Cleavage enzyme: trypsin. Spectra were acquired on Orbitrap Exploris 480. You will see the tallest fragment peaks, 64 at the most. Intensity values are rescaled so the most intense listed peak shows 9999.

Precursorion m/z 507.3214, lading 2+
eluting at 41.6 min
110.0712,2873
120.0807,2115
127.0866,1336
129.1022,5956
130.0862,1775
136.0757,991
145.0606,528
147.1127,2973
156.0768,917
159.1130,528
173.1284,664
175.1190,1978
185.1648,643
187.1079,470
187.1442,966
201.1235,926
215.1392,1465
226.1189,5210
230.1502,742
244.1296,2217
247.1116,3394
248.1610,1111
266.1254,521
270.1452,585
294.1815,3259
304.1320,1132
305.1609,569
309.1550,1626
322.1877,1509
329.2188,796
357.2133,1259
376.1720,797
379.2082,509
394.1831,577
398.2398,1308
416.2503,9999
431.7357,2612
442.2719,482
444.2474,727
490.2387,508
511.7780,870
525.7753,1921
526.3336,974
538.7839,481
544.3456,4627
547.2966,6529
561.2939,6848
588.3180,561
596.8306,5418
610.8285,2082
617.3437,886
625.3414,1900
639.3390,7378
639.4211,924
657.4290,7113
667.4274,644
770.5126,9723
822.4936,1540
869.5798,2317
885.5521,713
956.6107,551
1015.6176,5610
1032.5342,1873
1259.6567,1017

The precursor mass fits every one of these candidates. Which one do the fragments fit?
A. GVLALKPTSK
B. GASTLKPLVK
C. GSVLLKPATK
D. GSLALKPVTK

Answer: C, GSVLLKPATK. b and y ions that find a matching peak: 2 for A, 2 for B, 12 for C and 6 for D.

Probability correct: 99%
Peak labels: 129.10: y1-H2O | 130.09: y1-NH3 | 145.06: b2 | 147.11: y1 | 226.12: b3-H2O | 230.15: y2-H2O | 244.13: b3 | 248.16: y2 | 270.15: internal PAT | 329.22: y6++ | 357.21: b4 | 398.24: y4-H2O | 416.25: y4 | 526.33: y5-H2O | 544.35: y5 | 639.42: y6-H2O | 657.43: y6 | 770.51: y7 | 869.58: y8 | 956.61: y9